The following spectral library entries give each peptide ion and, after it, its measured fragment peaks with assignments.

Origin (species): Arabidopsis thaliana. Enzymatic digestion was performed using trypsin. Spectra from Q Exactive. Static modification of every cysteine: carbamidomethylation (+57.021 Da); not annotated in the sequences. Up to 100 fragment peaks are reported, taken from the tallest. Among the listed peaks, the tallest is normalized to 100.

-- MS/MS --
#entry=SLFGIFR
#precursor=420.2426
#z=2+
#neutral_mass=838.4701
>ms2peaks
173.129|100 (a2)
120.081|51 (immonium F)
86.097|46 (immonium L/I)
639.360|37 (y5)
492.293|27 (y4)
305.160|14 (y2-NH3)
175.119|13 (y1)
201.123|11 (b2)
87.056|8
60.045|5 (a1)
324.871|5
322.187|5 (y2)
149.023|5
70.066|4
158.093|4 (y1-NH3)
190.097|4
71.086|4
97.065|4
128.107|4
205.097|3 (FG internal)
318.181|3 (LFG internal)
622.334|3 (y5-NH3)
435.269|2 (y3)
72.081|2
85.102|1
233.166|1
475.266|1 (y4-NH3)
115.076|1
Match confidence: almost certain, 99%

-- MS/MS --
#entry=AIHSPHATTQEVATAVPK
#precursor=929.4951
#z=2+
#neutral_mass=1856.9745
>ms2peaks
244.166|100 (y2)
288.171|61
587.287|59 (b11^2)
714.362|47 (b7)
322.187|35 (b3)
637.318|30 (b12^2+i)
409.219|30 (b4)
147.113|29 (y1)
713.856|29 (b14-H2O^2)
129.102|29 (y1-H2O)
316.166|26
613.284|26
636.823|22 (b12^2)
1173.579|21 (b11)
931.494|21
335.193|19
1449.765|17 (y14)
225.098|16 (HS internal)
672.339|14 (b13^2)
226.155|14 (y2-H2O)
797.411|13 (b8-H2O)
450.219|13
903.174|12
1107.543|12
797.874|10
1206.623|10
304.177|9 (b3-H2O)
1515.744|9 (b15)
1615.841|9
749.380|9 (b15-H2O^2)
381.222|9 (a4)
821.769|9
1614.802|8 (b16)
622.301|8
573.289|6
704.245|6
643.343|5 (b6)
234.145|3
Match confidence: almost certain, 99%

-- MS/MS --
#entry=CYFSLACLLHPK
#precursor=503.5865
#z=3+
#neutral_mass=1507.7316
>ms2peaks
120.081|100 (immonium F)
110.072|61 (immonium H)
296.106|61 (a2)
244.166|49 (y2)
133.043|43 (a1)
136.076|42 (immonium Y)
762.449|39
615.380|34
217.133|33
175.119|32
129.102|24 (y1-H2O)
324.101|24 (b2)
245.128|23
364.233|19 (LLH internal)
471.169|16 (b3)
381.224|14 (y3)
173.128|14 (SL-CO internal)
147.113|14 (y1)
251.150|14 (LH internal)
279.080|13
767.427|12 (y6)
233.128|12
540.186|11 (b4-H2O)
235.117|10 (HP internal)
607.393|10 (y5)
226.154|9 (y2-H2O)
130.086|8 (y1-NH3)
838.453|8 (y7)
524.262|7 (CLLH internal)
494.312|7 (y4)
389.213|7
201.123|7 (SL internal)
859.499|7
496.271|6
274.122|5 (CL internal)
251.085|5
116.017|4
162.091|4
205.098|4
595.309|4
232.075|4 (AC internal)
207.114|4
130.065|4
245.166|4
748.437|2
159.091|2
223.156|2 (LH-CO internal)
387.205|2 (CLL internal)
345.158|2 (LAC internal)
Match confidence: almost certain, 99%